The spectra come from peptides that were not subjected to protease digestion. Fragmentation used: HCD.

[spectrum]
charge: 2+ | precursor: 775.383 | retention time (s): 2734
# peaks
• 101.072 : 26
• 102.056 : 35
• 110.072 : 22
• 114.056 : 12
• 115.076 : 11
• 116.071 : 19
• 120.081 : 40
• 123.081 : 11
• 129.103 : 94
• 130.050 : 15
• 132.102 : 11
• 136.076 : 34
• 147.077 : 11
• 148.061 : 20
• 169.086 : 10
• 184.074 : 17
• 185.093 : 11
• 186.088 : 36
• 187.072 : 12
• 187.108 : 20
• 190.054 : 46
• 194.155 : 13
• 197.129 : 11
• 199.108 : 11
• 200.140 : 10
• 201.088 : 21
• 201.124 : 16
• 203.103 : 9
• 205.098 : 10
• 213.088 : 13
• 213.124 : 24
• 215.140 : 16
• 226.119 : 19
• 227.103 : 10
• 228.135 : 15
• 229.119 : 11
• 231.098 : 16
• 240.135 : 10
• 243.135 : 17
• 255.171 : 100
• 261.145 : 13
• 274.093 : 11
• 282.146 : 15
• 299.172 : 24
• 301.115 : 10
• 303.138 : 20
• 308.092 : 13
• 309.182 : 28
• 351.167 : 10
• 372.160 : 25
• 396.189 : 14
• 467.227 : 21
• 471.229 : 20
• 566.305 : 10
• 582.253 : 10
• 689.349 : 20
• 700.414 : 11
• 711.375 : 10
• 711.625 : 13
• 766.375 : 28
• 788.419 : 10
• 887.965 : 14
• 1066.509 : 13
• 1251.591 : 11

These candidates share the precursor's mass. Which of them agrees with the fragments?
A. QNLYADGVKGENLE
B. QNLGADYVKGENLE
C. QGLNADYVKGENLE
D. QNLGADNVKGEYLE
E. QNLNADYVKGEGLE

The answer is C, QGLNADYVKGENLE.

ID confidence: 99%
What each peak is:
101.072 → a1
102.056 → E immonium
130.050 → y1-18
136.076 → Y immonium
148.061 → y1
186.088 → b2
243.135 → y2-18
261.145 → y2
282.146 → b3-17
299.172 → b3
301.115 → internal-NAD
396.189 → b4-17
467.227 → b5-17
582.253 → b6-17
689.349 → y6
766.375 → p-18^2
788.419 → y7
1066.509 → y9
1251.591 → y11